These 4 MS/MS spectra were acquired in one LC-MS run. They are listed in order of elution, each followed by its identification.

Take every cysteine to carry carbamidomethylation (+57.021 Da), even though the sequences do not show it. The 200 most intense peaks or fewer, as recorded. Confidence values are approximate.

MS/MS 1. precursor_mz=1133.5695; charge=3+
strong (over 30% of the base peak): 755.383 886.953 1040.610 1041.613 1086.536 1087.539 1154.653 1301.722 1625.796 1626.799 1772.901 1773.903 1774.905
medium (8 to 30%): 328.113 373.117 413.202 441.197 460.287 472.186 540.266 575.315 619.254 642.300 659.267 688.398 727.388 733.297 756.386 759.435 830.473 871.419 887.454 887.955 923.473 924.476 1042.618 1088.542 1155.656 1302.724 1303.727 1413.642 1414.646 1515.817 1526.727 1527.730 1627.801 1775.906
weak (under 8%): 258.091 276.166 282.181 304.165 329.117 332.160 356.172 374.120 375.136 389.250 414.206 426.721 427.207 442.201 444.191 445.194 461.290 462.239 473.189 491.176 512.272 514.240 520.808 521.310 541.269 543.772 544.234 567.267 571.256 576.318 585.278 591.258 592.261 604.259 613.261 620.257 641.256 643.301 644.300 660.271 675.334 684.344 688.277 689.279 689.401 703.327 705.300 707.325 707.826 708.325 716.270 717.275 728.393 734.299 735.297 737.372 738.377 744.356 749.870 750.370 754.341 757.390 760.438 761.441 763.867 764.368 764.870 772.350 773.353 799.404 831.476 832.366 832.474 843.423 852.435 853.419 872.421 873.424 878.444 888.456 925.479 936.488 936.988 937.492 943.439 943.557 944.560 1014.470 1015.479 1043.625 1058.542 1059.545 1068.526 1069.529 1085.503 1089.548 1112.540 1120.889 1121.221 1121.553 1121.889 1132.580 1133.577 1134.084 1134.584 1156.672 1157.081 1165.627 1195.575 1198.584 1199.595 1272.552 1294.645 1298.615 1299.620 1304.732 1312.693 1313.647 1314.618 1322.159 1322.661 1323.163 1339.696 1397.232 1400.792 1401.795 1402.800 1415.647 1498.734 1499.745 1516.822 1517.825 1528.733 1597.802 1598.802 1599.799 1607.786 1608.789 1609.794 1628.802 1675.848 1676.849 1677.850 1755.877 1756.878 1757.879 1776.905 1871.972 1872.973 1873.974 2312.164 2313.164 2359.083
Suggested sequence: AHFASAGLPAYPDDIVPCDVFNPLAAIDAITR with an M+1 precursor
Confidence: confident
Next best: none
Theoretical neutral mass: 3396.6813 Da
Bond coverage: 27 of 31
Fragment matches: y2 = 276.166 | y3 = 389.250 | y4 = 460.287 | y5 = 575.315 | y6 = 688.398 | y7 = 759.435 | y8 = 830.473 | y9 = 943.557 | y10 = 1040.610 | y10++ = 520.808 | y11 = 1154.653 | y12 = 1301.722 | y13 = 1400.792 | y14 = 1515.817 | y15 = 1675.848 | y16 = 1772.901 | y16++ = 886.953 | y17 = 1871.972 | y17++ = 936.488 | y21 = 2312.164 | y24++ = 1322.159 | b3 = 356.172 | b4 = 427.207 | b5 = 514.240 | b6 = 585.278 | b7 = 642.300 | b8 = 755.383 | b9 = 852.435 | b9++ = 426.721 | b10 = 923.473 | b10++ = 462.239 | b11 = 1086.536 | b11++ = 543.772 | b13 = 1298.615 | b14 = 1413.642 | b14++ = 707.325 | b15 = 1526.727 | b15++ = 763.867 | b16 = 1625.796 | y16-NH3 = 1755.877 | y16-NH3++ = 878.444 | y24-NH3++ = 1313.647 | b6-H2O = 567.267 | b8-H2O = 737.372 | b11-H2O = 1068.526 | b16-H2O = 1607.786 | a8 = 727.388 | a11 = 1058.542 | a15 = 1498.734 | a16 = 1597.802 | internal PC = 258.091 | internal LPA = 282.181 | internal PDD = 328.113 | internal PAY = 332.160 | internal PCD = 373.117 | internal CDV = 375.136 | internal PDDI = 441.197 | internal VPCD = 472.186 | internal YPDD = 491.176 | internal PDDIV = 540.266 | internal PCDVF = 619.254 | internal PAYPDD = 659.267 | internal PCDVFN = 733.297 | internal PDD isotope = 329.117 | internal PCD isotope = 374.120 | internal PDDI isotope = 442.201 | y4 isotope = 461.290 | internal VPCD isotope = 473.189 | y10++ isotope = 521.310 | internal PDDIV isotope = 541.269 | y5 isotope = 576.318 | internal PCDVF isotope = 620.257 | b7 isotope = 643.301 | b7 2nd isotope = 644.300 | internal PAYPDD isotope = 660.271 | y6 isotope = 689.401 | b14++ isotope = 707.826 | b14++ 2nd isotope = 708.325 | a8 isotope = 728.393 | internal PCDVFN isotope = 734.299 | internal PCDVFN 2nd isotope = 735.297 | b8-H2O isotope = 738.377 | b8 isotope = 756.386 | b8 2nd isotope = 757.390 | y7 isotope = 760.438 | y7 2nd isotope = 761.441 | b15++ isotope = 764.368 | b15++ 2nd isotope = 764.870 | y8 isotope = 831.476 | y8 2nd isotope = 832.474 | y16++ isotope = 887.454 | y16++ 2nd isotope = 887.955 | y16++ 3rd isotope = 888.456 | b10 isotope = 924.476 | b10 2nd isotope = 925.479 | y17++ isotope = 936.988 | y17++ 2nd isotope = 937.492 | y9 isotope = 944.560 | y10 isotope = 1041.613 | y10 2nd isotope = 1042.618 | y10 3rd isotope = 1043.625 | a11 isotope = 1059.545 | b11-H2O isotope = 1069.529 | b11 isotope = 1087.539 | b11 2nd isotope = 1088.542 | b11 3rd isotope = 1089.548 | y11 isotope = 1155.656 | b13 isotope = 1299.620 | y12 isotope = 1302.724 | y12 2nd isotope = 1303.727 | y12 3rd isotope = 1304.732 | y24++ isotope = 1322.661 | y24++ 2nd isotope = 1323.163 | y13 isotope = 1401.795 | y13 2nd isotope = 1402.800 | b14 isotope = 1414.646 | b14 2nd isotope = 1415.647 | a15 isotope = 1499.745 | y14 isotope = 1516.822 | y14 2nd isotope = 1517.825 | b15 isotope = 1527.730 | b15 2nd isotope = 1528.733 | a16 isotope = 1598.802 | a16 2nd isotope = 1599.799 | b16-H2O isotope = 1608.789 | b16-H2O 2nd isotope = 1609.794 | b16 isotope = 1626.799 | b16 2nd isotope = 1627.801 | b16 3rd isotope = 1628.802 | y15 isotope = 1676.849 | y15 2nd isotope = 1677.850 | y16-NH3 isotope = 1756.878 | y16-NH3 2nd isotope = 1757.879 | y16 isotope = 1773.903 | y16 2nd isotope = 1774.905 | y16 3rd isotope = 1775.906 | y17 isotope = 1872.973 | y17 2nd isotope = 1873.974 | y21 isotope = 2313.164

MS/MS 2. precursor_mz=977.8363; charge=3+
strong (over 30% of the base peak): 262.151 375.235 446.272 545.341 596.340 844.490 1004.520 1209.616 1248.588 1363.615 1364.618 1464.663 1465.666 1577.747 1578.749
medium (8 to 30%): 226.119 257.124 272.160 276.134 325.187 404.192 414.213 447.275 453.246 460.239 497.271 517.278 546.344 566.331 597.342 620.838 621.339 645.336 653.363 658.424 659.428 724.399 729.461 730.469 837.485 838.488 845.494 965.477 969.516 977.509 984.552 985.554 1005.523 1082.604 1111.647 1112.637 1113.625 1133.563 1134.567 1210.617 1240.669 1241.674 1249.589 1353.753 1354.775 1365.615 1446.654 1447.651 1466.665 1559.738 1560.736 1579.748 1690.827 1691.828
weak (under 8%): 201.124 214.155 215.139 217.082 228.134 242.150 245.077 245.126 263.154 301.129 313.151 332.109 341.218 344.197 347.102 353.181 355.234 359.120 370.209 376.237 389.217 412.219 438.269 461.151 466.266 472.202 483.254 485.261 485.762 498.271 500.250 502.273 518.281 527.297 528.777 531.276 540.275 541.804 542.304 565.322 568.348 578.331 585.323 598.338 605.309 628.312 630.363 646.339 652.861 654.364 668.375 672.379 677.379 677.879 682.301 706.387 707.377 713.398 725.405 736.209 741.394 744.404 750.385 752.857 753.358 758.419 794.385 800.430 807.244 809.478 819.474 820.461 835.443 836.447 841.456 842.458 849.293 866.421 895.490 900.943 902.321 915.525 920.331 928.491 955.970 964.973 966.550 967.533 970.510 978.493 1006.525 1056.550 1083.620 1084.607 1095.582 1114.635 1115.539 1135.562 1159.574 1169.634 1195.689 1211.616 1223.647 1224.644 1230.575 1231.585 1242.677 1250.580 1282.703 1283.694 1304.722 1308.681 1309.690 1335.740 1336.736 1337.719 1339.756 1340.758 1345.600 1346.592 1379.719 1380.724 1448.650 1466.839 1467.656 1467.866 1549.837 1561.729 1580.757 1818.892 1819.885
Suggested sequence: LASPQVQLFQQLLTDDECDALVALSR with an M+1 precursor
Confidence: confident
Next best: none
Theoretical neutral mass: 2929.4855 Da
Bond coverage: 21 of 25
Fragment matches: y2 = 262.151 | y3 = 375.235 | y4 = 446.272 | y5 = 545.341 | y6 = 658.424 | y7 = 729.461 | y8 = 844.490 | y9 = 1004.520 | y10 = 1133.563 | y11 = 1248.588 | y12 = 1363.615 | y13 = 1464.663 | y14 = 1577.747 | y15 = 1690.827 | y16 = 1818.892 | b3 = 272.160 | b5 = 497.271 | b6 = 596.340 | b7 = 724.399 | b8 = 837.485 | b9 = 984.552 | b11 = 1240.669 | b12 = 1353.753 | b13 = 1466.839 | y2-NH3 = 245.126 | y11-H2O = 1230.575 | y12-H2O = 1345.600 | y13-H2O = 1446.654 | y14-H2O = 1559.738 | y16-H2O++ = 900.943 | y17-H2O++ = 964.973 | y20-NH3++ = 1159.574 | b6-H2O = 578.331 | b7-H2O = 706.387 | b7-NH3 = 707.377 | b8-H2O = 819.474 | b8-NH3 = 820.461 | b9-NH3 = 967.533 | b10-NH3 = 1095.582 | b11-NH3 = 1223.647 | b12-H2O = 1335.740 | b12-NH3 = 1336.736 | a6 = 568.348 | precursor+++ = 977.509 | internal LS = 201.124 | internal QL-CO = 214.155 | internal LT = 215.139 | internal TD = 217.082 | internal PQ = 226.119 | internal QV = 228.134 | internal QL = 242.150 | internal DE = 245.077 | internal QQ = 257.124 | internal FQ = 276.134 | internal SPQ = 313.151 | internal PQV = 325.187 | internal TDD = 332.109 | internal VQL = 341.218 | internal CDA = 347.102 | internal QLL = 355.234 | internal QQL = 370.209 | internal QLF = 389.217 | internal FQQ = 404.192 | internal SPQV = 412.219 | internal PQVQ = 453.246 | internal TDDE = 461.151 | internal QLFQ = 517.278 | internal PQVQL = 566.331 | internal PQVQLF = 713.398 | y2 isotope = 263.154 | y3 isotope = 376.237 | y4 isotope = 447.275 | b5 isotope = 498.271 | internal QLFQ isotope = 518.281 | y5 isotope = 546.344 | b6 isotope = 597.342 | y6 isotope = 659.428 | b7 isotope = 725.405 | y7 isotope = 730.469 | b8 isotope = 838.488 | y8 isotope = 845.494 | y17-H2O++ isotope = 965.477 | b9 isotope = 985.554 | y9 isotope = 1005.523 | y9 2nd isotope = 1006.525 | y10 isotope = 1134.567 | y10 2nd isotope = 1135.562 | b11-NH3 isotope = 1224.644 | y11-H2O isotope = 1231.585 | b11 isotope = 1241.674 | b11 2nd isotope = 1242.677 | y11 isotope = 1249.589 | y12-H2O isotope = 1346.592 | y12 isotope = 1364.618 | y12 2nd isotope = 1365.615 | y13-H2O isotope = 1447.651 | y13-H2O 2nd isotope = 1448.650 | y13 isotope = 1465.666 | y13 2nd isotope = 1466.665 | y13 3rd isotope = 1467.656 | y14-H2O isotope = 1560.736 | y14-H2O 2nd isotope = 1561.729 | y14 isotope = 1578.749 | y14 2nd isotope = 1579.748 | y14 3rd isotope = 1580.757 | y15 isotope = 1691.828 | y16 isotope = 1819.885

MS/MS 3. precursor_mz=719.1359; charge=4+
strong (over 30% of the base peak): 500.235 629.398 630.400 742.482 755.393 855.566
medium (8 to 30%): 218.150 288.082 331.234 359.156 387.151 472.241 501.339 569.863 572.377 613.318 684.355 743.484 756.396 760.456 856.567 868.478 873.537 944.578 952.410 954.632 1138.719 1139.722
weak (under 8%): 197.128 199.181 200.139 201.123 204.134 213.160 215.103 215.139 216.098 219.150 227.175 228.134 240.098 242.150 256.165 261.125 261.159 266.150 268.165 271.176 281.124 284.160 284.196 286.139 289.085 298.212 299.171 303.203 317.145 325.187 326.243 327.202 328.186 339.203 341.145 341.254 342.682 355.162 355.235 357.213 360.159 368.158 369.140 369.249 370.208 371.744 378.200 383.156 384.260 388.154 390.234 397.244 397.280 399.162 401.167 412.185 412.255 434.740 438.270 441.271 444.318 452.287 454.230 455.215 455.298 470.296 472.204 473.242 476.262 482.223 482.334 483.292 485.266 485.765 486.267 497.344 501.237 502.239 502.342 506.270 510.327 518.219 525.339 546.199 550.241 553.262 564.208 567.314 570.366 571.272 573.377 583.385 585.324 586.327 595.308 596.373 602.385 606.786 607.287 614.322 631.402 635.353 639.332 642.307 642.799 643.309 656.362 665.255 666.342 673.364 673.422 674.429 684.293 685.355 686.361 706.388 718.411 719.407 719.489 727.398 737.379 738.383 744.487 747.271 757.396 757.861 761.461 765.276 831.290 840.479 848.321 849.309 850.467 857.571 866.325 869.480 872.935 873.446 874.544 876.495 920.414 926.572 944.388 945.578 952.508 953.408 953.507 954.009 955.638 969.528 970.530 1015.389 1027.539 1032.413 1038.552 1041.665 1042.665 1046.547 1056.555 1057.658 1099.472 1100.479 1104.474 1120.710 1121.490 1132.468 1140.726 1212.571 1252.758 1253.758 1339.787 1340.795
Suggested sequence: N[Deamidated]GDVLIAAITSCTNTSNPSVLLGAGLLAK with an M+2 precursor
Confidence: fairly confident
Next best: none
Theoretical neutral mass: 2870.5059 Da
Bond coverage: 22 of 28
Fragment matches: y2 = 218.150 | y3 = 331.234 | y4 = 444.318 | y5 = 501.339 | y6 = 572.377 | y7 = 629.398 | y8 = 742.482 | y8++ = 371.744 | y9 = 855.566 | y10 = 954.632 | y11 = 1041.665 | y12 = 1138.719 | y12++ = 569.863 | y13 = 1252.758 | y14 = 1339.787 | b3 = 288.082 | b4 = 387.151 | b5 = 500.235 | b6 = 613.318 | b7 = 684.355 | b8 = 755.393 | b9 = 868.478 | b10 = 969.528 | b11 = 1056.555 | y2-H2O = 200.139 | y2-NH3 = 201.123 | y12-H2O = 1120.710 | b4-H2O = 369.140 | b5-H2O = 482.223 | b6-H2O = 595.308 | b7-H2O = 666.342 | b8-H2O = 737.379 | b9-H2O = 850.467 | b11-H2O = 1038.552 | a4 = 359.156 | a5 = 472.241 | a6 = 585.324 | a7 = 656.362 | a8 = 727.398 | a9 = 840.479 | internal IT-H2O = 197.128 | internal LI-CO = 199.181 | internal VL = 213.160 | internal DV = 215.103 | internal IT = 215.139 | internal TN = 216.098 | internal LI = 227.175 | internal LGA = 242.150 | internal IAA = 256.165 | internal PSV-H2O = 266.150 | internal PSV = 284.160 | internal LLG = 284.196 | internal LIA = 298.212 | internal LGAG = 299.171 | internal TNT = 317.145 | internal VLI = 326.243 | internal DVL = 328.186 | internal LLGA = 355.235 | internal AAIT = 357.213 | internal LIAA = 369.249 | internal PSVL = 397.244 | internal VLIA = 397.280 | internal DVLI = 441.271 | internal PSVLL = 510.327 | b3 isotope = 289.085 | a4 isotope = 360.159 | b4 isotope = 388.154 | a5 isotope = 473.242 | b5 isotope = 501.237 | b5 2nd isotope = 502.239 | y5 isotope = 502.342 | y12++ isotope = 570.366 | y6 isotope = 573.377 | a6 isotope = 586.327 | b6 isotope = 614.322 | y7 isotope = 630.400 | y7 2nd isotope = 631.402 | b7 isotope = 685.355 | b7 2nd isotope = 686.361 | b8-H2O isotope = 738.383 | y8 isotope = 743.484 | y8 2nd isotope = 744.487 | b8 isotope = 756.396 | b8 2nd isotope = 757.396 | y9 isotope = 856.567 | y9 2nd isotope = 857.571 | b9 isotope = 869.480 | y10 isotope = 955.638 | b10 isotope = 970.530 | y11 isotope = 1042.665 | y12 isotope = 1139.722 | y12 2nd isotope = 1140.726 | y13 isotope = 1253.758 | y14 isotope = 1340.795

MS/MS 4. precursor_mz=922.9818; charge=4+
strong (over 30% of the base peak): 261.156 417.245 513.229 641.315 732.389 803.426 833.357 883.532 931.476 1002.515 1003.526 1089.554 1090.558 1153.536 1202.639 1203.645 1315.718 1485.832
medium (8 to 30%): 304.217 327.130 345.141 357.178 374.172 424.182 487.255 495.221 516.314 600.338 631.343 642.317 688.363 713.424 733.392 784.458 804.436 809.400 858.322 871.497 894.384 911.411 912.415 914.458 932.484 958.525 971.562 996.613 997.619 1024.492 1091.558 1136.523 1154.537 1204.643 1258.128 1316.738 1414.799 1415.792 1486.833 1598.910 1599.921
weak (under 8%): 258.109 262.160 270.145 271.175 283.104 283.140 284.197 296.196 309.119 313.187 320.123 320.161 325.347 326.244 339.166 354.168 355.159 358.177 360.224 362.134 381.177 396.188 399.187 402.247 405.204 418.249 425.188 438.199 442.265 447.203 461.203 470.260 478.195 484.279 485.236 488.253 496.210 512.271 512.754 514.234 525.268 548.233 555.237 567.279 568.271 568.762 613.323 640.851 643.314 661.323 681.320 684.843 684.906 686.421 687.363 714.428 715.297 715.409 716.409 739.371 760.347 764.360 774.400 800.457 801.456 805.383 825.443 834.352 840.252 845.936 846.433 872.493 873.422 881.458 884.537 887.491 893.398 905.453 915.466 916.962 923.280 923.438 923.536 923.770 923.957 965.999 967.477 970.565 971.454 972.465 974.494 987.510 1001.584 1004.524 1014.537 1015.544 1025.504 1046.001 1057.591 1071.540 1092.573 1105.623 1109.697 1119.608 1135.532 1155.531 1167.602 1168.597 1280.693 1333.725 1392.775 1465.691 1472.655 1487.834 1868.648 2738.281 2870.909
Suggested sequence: ETNPAPATELEYSSPFELLIAVLLSAQATDVGVNK with an M+1 precursor
Confidence: confident
Next best: none
Theoretical neutral mass: 3686.8931 Da
Bond coverage: 21 of 34
Fragment matches: y2 = 261.156 | y3 = 360.224 | y4 = 417.245 | y5 = 516.314 | y6 = 631.343 | y7 = 732.389 | y8 = 803.426 | y9 = 931.476 | y10 = 1002.515 | y11 = 1089.554 | y12 = 1202.639 | y13 = 1315.718 | y14 = 1414.799 | y15 = 1485.832 | y16 = 1598.910 | b3 = 345.141 | b5 = 513.229 | b7 = 681.320 | b9 = 911.411 | b10 = 1024.492 | b11 = 1153.536 | y9-NH3 = 914.458 | y11-H2O = 1071.540 | b3-H2O = 327.130 | b4-H2O = 424.182 | b5-H2O = 495.221 | b8-H2O = 764.360 | b9-H2O = 893.398 | b9-NH3 = 894.384 | b11-H2O = 1135.532 | b14-H2O = 1472.655 | a5 = 485.236 | internal PAT = 270.145 | internal NPA = 283.140 | internal IAV = 284.197 | internal VLL = 326.244 | internal PFE = 374.172 | internal PATE = 399.187 | internal SPFE = 461.203 | internal PFEL = 487.255 | internal PATEL = 512.271 | internal PAPATE = 567.279 | internal PFELL = 600.338 | internal PATELE = 641.315 | internal PFELLI = 713.424 | y2 isotope = 262.160 | y4 isotope = 418.249 | b4-H2O isotope = 425.188 | b5 isotope = 514.234 | internal PATELE isotope = 642.317 | internal PFELLI isotope = 714.428 | y7 isotope = 733.392 | y8 isotope = 804.436 | b9 isotope = 912.415 | y9-NH3 isotope = 915.466 | y9 isotope = 932.484 | y10 isotope = 1003.526 | y10 2nd isotope = 1004.524 | y11 isotope = 1090.558 | y11 2nd isotope = 1091.558 | b11 isotope = 1154.537 | b11 2nd isotope = 1155.531 | y12 isotope = 1203.645 | y12 2nd isotope = 1204.643 | y14 isotope = 1415.792 | y15 isotope = 1486.833 | y15 2nd isotope = 1487.834 | y16 isotope = 1599.921

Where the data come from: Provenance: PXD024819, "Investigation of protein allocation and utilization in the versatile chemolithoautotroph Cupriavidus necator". Organism of origin: Cupriavidus necator H16. The proteins had been digested by trypsin. Note that the data were acquired on Q Exactive HF with HCD fragmentation.